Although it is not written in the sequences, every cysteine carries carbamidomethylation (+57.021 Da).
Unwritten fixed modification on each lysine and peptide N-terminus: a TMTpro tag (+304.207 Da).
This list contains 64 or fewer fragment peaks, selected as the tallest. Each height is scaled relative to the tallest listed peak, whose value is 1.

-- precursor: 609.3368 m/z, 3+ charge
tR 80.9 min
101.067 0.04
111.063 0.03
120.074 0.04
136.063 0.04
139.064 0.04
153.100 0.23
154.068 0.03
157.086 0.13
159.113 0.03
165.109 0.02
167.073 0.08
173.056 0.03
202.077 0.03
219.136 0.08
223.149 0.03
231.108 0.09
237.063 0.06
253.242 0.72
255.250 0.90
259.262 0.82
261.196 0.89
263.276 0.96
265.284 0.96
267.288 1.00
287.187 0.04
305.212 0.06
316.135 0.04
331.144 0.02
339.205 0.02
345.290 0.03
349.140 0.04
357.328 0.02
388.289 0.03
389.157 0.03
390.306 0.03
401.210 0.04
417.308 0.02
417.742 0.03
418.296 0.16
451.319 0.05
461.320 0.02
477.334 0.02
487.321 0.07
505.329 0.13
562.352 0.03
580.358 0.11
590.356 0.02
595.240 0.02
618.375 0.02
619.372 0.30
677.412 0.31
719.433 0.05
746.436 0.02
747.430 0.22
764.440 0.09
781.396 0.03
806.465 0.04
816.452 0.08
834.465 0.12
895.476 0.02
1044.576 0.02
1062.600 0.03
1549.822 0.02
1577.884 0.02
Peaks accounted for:
305.212: tag ion
339.205: y3++
390.306: a1
418.296: b1
451.319: y1
477.334: a2
487.321: b2-H2O
505.329: b2
562.352: y2-H2O
580.358: y2
619.372: b3
677.412: y3
719.433: a4
746.436: y4-H2O
747.430: b4
764.440: y4
806.465: a5
816.452: b5-H2O
834.465: b5
895.476: y5
Top candidate: LSNQSPMSPEK (0.99)
Modifications: only the fixed ones; Precursor mass error: -0.8 ppm; Share of listed intensity explained: 20%; Cleavages seen: 10 of 10

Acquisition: This sample is of Cricetulus griseus origin. Sample conditions: run type: fraction series; strain: CHO-K1 GS; material: cells; extract: tryptic peptides, high pH reversed-phase fraction; fraction: fraction 3. Digestion of the proteins employed trypsin. Instrument used: timsTOF Pro.